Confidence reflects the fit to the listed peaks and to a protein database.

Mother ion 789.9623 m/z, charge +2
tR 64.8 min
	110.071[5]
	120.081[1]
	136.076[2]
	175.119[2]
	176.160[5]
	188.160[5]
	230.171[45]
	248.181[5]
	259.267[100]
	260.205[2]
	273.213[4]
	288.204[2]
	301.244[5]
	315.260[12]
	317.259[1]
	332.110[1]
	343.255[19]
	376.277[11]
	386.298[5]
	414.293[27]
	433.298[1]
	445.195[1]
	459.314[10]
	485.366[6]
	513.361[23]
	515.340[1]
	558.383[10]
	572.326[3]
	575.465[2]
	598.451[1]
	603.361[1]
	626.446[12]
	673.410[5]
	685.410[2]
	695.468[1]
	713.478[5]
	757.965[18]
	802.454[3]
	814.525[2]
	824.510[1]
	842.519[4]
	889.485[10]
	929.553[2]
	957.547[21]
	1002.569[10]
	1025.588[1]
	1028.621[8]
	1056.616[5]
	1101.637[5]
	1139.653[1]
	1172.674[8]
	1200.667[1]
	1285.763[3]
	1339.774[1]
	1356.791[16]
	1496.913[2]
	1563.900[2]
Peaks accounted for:
  376.277 y1
  343.255 b1
  414.293 b2
  513.361 b3
  626.446 b4
  713.478 b5
  842.519 b6
  957.547 b7
  1056.616 b8
  459.314 y2-CH4SO
  558.383 y3-CH4SO
  673.410 y4-CH4SO
  802.454 y5-CH4SO
  889.485 y6-CH4SO
  1002.569 y7-CH4SO
  1101.637 y8-CH4SO
  1172.674 y9-CH4SO
  695.468 b5-H2O
  824.510 b6-H2O
  1139.653 b9-CH4SO
  315.260 a1
  386.298 a2
  485.366 a3
  598.451 a4
  814.525 a6
  929.553 a7
  1028.621 a8
  757.965 precursor-CH4SO²⁺
  332.110 SED internal
  445.195 LSED internal
  230.171 tag ion
Interpretation: (tmt)-LAVLSEDVM(ox)K(tmt) 0.99
Molecular formula: C64[13C]8H125N13[15N]2O21S | Calculated mass: 1577.9104 Da | Mass error: -0.2 ppm | Matched intensity: 63% | Bond coverage: 9 of 9 | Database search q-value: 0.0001 | From protein: Phosphoglucomutase (pgcA, P18159) | Species: Bacillus subtilis | Neutral mass: 1577.910 Da | Residues the ladder does not order: none

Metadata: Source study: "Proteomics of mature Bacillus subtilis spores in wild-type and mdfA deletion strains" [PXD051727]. Species of origin: Bacillus subtilis PY79. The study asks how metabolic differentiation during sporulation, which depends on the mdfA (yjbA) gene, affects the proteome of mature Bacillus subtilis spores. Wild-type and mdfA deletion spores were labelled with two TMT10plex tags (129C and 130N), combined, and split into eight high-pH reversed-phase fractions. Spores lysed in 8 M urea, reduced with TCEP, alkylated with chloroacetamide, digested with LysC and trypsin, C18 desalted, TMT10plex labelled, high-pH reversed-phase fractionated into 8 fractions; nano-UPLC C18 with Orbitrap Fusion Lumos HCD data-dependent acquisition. Conditions of this sample: strain: PY79; material: mature spores; extract: high pH reversed-phase peptide fraction; fraction: 4. The proteins underwent trypsin digestion.